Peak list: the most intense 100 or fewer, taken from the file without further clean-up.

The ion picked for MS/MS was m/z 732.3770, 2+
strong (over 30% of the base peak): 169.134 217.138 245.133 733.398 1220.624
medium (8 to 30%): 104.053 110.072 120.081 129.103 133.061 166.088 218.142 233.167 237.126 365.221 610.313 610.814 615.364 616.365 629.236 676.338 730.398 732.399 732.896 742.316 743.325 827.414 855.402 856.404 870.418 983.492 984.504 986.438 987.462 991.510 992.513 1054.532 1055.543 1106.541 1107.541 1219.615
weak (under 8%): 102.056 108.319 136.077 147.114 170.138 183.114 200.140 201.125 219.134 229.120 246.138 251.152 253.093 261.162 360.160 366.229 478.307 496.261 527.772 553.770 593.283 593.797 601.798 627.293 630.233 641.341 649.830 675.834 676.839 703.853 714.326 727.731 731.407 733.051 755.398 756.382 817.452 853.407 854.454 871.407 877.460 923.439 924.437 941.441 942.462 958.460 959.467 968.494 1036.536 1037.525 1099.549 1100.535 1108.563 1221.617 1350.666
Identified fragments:
166.088: y1
237.126: y2
365.221: y3
478.307: y4
615.364: y5
730.398: y6
877.460: y7
991.510: y8
496.261: y8 2+
1106.541: y9
553.770: y9 2+
1219.615: y10
610.313: y10 2+
1350.666: y11
675.834: y11 2+
245.133: b2
986.438: b8
1099.549: b9
649.830: b11 2+
601.798: y10-NH3 2+
217.138: a2
200.140: int KA
201.125: int LD-CO
229.120: int LD
251.152: int HI
253.093: int DH
360.160: int MLD
104.053: Imm-M
110.072: Imm-H
120.081: Imm-F
218.142: a2 M+1
246.138: b2 M+1
610.814: y10 2+ M+1
616.365: y5 M+1
731.407: y6 M+1
992.513: y8 M+1
1107.541: y9 M+1
1220.624: y10 M+1
1221.617: y10 M+2
ID: LMLDNFDHIKAF - 99%
Formula: C68H102N16O18S; Error: +7.9 ppm; Intensity explained: 52%; Protein match: Aminodeoxyfutalosine synthase (mqnE, A0A1M6J679); Position in protein: 285-296; Cleavage: one end was not made by the enzyme

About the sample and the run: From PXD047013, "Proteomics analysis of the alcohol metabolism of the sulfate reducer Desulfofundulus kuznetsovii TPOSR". Species sampled: Desulfofundulus sp. TPOSR. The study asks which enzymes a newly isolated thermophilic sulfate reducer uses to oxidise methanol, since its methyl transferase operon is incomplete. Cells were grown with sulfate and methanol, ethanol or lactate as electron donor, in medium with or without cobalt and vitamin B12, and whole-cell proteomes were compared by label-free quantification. Cell pellets sonicated in Tris-HCl, reduced (DTT), denatured (urea), alkylated (acrylamide), protein aggregation capture on magnetic beads, trypsin digestion, C8 cleanup; nanoLC C18 50 min gradient, Orbitrap Exploris 480 MS/MS, label-free quantification. Sample conditions: strain: TPOSR (DSM 110707); genome: GCF_011393055.1; material: cells; time: mid-exponential phase. The proteins were cleaved with trypsin. MS instrument: Orbitrap Exploris 480 | fragmentation: HCD.